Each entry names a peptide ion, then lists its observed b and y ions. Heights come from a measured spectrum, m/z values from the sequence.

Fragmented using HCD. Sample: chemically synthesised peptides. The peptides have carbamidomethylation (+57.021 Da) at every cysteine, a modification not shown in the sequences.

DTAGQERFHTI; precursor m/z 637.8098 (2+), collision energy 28
572.2625 = 100 "b10^2+"
521.7387 = 84 "b9^2+"
987.5007 = 41 "y8"
1042.4701 = 41 "b9"
233.1496 = 38 "y2"
580.2964 = 38 "y10^2+"
529.7725 = 35 "y9^2+"
905.4112 = 32 "b8"
1058.5377 = 30 "y9"
217.0819 = 22 "b2"
494.2540 = 19 "y8^2+"
802.4206 = 16 "y6"
673.3780 = 14 "y5"
370.2085 = 11 "y3"
758.3428 = 11 "b7"
930.4792 = 8 "y7"
288.1190 = 5 "b3"
345.1405 = 5 "b4"
132.1019 = 3 "y1"
465.7432 = 3 "y7^2+"
517.2769 = 3 "y4"
602.2416 = 3 "b6"

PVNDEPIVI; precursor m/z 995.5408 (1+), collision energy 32
426.1983 = 100 "b4"
555.2409 = 82 "b5"
652.2937 = 49 "b6"
197.1284 = 39 "b2"
311.1714 = 34 "b3"
441.3072 = 28 "y4"
231.1703 = 21 "y2"
765.3777 = 16 "b7"

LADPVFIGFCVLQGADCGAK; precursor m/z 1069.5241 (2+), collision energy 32
1382.6191 = 100 "y13"
678.2875 = 62 "y7"
435.2020 = 39 "y4"
643.3450 = 39 "b6"
919.4302 = 37 "y9"
1495.7032 = 34 "y14"
1178.5293 = 31 "y11"
300.1554 = 25 "b3"
806.3461 = 25 "y8"
496.2766 = 23 "b5"
756.4291 = 23 "b7"
1642.7716 = 23 "y15"
550.2290 = 22 "y5"
1325.5977 = 19 "y12"
1018.4986 = 15 "y10"
397.2082 = 14 "b4"
621.2661 = 12 "y6"
275.1714 = 8 "y3"
185.1284 = 6 "b2"
813.4505 = 6 "b8"
147.1128 = 4 "y1"
218.1499 = 3 "y2"
919.9500 = 3 "y17^2+"
960.5189 = 3 "b9"
1741.8400 = 3 "y16"
1219.6180 = 2 "b11"

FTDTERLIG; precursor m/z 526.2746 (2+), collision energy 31
803.4258 = 100 "y7"
904.4734 = 45 "y8"
688.3988 = 33 "y6"
249.1234 = 18 "b2"
863.4258 = 16 "b7"
587.3511 = 9 "y5"
750.3417 = 9 "b6"
458.3085 = 6 "y4"
189.1234 = 4 "y2"
375.6745 = 4 "b6^2+"
432.2165 = 4 "b7^2+"
364.1503 = 2 "b3"

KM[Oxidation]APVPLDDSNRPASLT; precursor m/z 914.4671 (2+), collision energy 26
1285.6383 = 100 "y12"
543.2960 = 81 "b5"
854.9380 = 56 "b16^2+"
347.1747 = 44 "b3"
960.4745 = 41 "y9"
643.3228 = 37 "y12^2+"
845.4476 = 34 "y8"
776.9019 = 31 "y15^2+"
1481.7594 = 27 "y14"
276.1376 = 26 "b2"
741.3834 = 25 "y14^2+"
850.4196 = 25 "y16^2+"
798.3959 = 22 "b15^2+"
488.2715 = 16 "y5"
868.4597 = 15 "b8"
983.4866 = 15 "b9"
1075.5015 = 14 "y10"
1552.7965 = 13 "y15"
754.8799 = 8 "b14^2+"
753.4327 = 7 "b7"

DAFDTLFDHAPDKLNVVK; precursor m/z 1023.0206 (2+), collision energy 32
912.5513 = 100 "y8"
550.2144 = 57 "b5"
983.5884 = 54 "y9"
1120.6473 = 50 "y10"
1133.4899 = 50 "b10"
246.1812 = 43 "y2"
187.0713 = 34 "b2"
334.1397 = 34 "b3"
449.1667 = 32 "b4"
147.1128 = 31 "y1"
700.4716 = 31 "y6"
459.2926 = 30 "y4"
1382.7427 = 30 "y12"
1062.4528 = 27 "b9"
1235.6743 = 27 "y11"
663.2985 = 25 "b6"
850.8994 = 25 "b15^2+"
345.2496 = 20 "y3"
798.9409 = 18 "y14^2+"
1345.5696 = 18 "b12"
900.4336 = 17 "b16^2+"
810.3668 = 15 "b7"
815.4985 = 15 "y7"
965.5071 = 15 "y17^2+"
925.3938 = 14 "b8"
572.3766 = 12 "y5"
691.8750 = 10 "y12^2+"

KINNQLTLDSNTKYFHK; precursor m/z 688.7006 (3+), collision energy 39
284.1717 = 100 "y2"
147.1128 = 79 "y1"
594.3035 = 63 "y4"
431.2401 = 46 "y3"
598.3307 = 46 "b5"
711.4148 = 25 "b6"
812.4625 = 25 "b7"
1024.5210 = 25 "y8"
677.3435 = 21 "y11^2+"
722.3984 = 21 "y5"
1139.5480 = 21 "y9"
242.1863 = 17 "b2"
356.2292 = 17 "b3"
406.7349 = 17 "b7^2+"
823.4461 = 17 "y6"
470.2722 = 12 "b4"
235.6397 = 8 "b4^2+"
299.6690 = 8 "b5^2+"
512.7642 = 8 "y8^2+"
1040.5735 = 8 "b9"
1466.7638 = 4 "y12"

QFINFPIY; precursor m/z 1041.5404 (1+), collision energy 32
392.2180 = 100 "y3"
276.1343 = 75 "b2"
503.2613 = 56 "b4"
389.2183 = 55 "b3"
539.2864 = 39 "y4"
650.3297 = 35 "b5"
295.1652 = 17 "y2"

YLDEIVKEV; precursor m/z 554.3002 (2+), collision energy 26
831.4458 = 100 "y7"
277.1547 = 38 "b2"
375.2238 = 34 "y3"
474.2922 = 17 "y4"
716.4189 = 16 "y6"
944.5299 = 15 "y8"
587.3763 = 14 "y5"
990.5142 = 14 "b8"
392.1816 = 13 "b3"
521.2242 = 13 "b4"
495.7608 = 10 "b8^2+"
118.0863 = 6 "y1"
634.3083 = 6 "b5"
733.3767 = 6 "b6"
247.1288 = 4 "y2"

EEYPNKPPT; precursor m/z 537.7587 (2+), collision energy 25
653.3617 = 100 "y6"
327.1845 = 93 "y6^2+"
408.7162 = 44 "y7^2+"
259.0925 = 43 "b2"
314.1711 = 36 "y3"
816.4250 = 20 "y7"
422.1558 = 10 "b3"
556.3090 = 10 "y5"
442.2660 = 9 "y4"
217.1183 = 8 "y2"
478.2296 = 2 "b8^2+"
858.3992 = 2 "b7"

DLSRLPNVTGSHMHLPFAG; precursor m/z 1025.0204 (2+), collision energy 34
773.3832 = 100 "b14^2+"
639.3335 = 92 "b12^2+"
704.8537 = 63 "b13^2+"
391.1976 = 45 "y4"
829.9252 = 35 "b15^2+"
1140.6007 = 26 "b11"
1408.7002 = 19 "b13"
472.2514 = 13 "b4"
1277.6597 = 12 "b12"
504.2816 = 11 "y5"
294.1448 = 10 "y3"
585.3355 = 10 "b5"
895.4996 = 9 "b8"
951.9858 = 9 "b17^2+"
796.4312 = 7 "b7"
996.5472 = 7 "b9"
1053.5687 = 7 "b10"
641.3406 = 5 "y6"
967.5069 = 5 "y18^2+"
772.3810 = 4 "y7"
878.4516 = 4 "b16^2+"
987.5043 = 4 "b18^2+"
229.1183 = 3 "b2"
527.2880 = 3 "b10^2+"
570.8040 = 3 "b11^2+"

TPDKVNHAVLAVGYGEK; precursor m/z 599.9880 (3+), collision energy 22
432.2221 = 100 "b8^2+"
481.7563 = 100 "b9^2+"
538.2984 = 50 "b10^2+"
836.4512 = 50 "y8"
573.8170 = 33 "b11^2+"
723.3672 = 33 "y7"
935.5197 = 33 "y9"
396.7036 = 17 "b7^2+"
553.2617 = 17 "y5"
623.3511 = 17 "b12^2+"
652.3301 = 17 "y6"

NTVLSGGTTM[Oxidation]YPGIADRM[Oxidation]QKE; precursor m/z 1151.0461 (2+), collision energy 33
216.0979 = 100 "b2"
315.1663 = 89 "b3"
1160.5729 = 83 "y10"
707.3505 = 29 "y5"
428.2504 = 22 "b4"
1323.6361 = 22 "y11"
893.4146 = 18 "y7"
276.1554 = 15 "y2"
993.9666 = 15 "y18^2+"
1063.5200 = 13 "y9"
822.3774 = 12 "y6"
515.2824 = 11 "b5"
937.4246 = 10 "y17^2+"
1786.8098 = 7 "y16"
831.4207 = 6 "b9"

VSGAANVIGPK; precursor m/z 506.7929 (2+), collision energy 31
826.4781 = 100 "y9"
913.5101 = 76 "y10"
698.4196 = 43 "y7"
187.1077 = 40 "b2"
147.1128 = 38 "y1"
301.1870 = 37 "y3"
627.3824 = 24 "y6"
414.2711 = 15 "y4"
769.4567 = 14 "y8"
244.1292 = 10 "b3"
457.2587 = 9 "y10^2+"
244.1656 = 8 "y2"
413.7427 = 7 "y9^2+"
513.3395 = 7 "y5"
315.1663 = 5 "b4"
500.2463 = 5 "b6"
385.2320 = 4 "y8^2+"
349.7134 = 2 "y7^2+"
386.2034 = 2 "b5"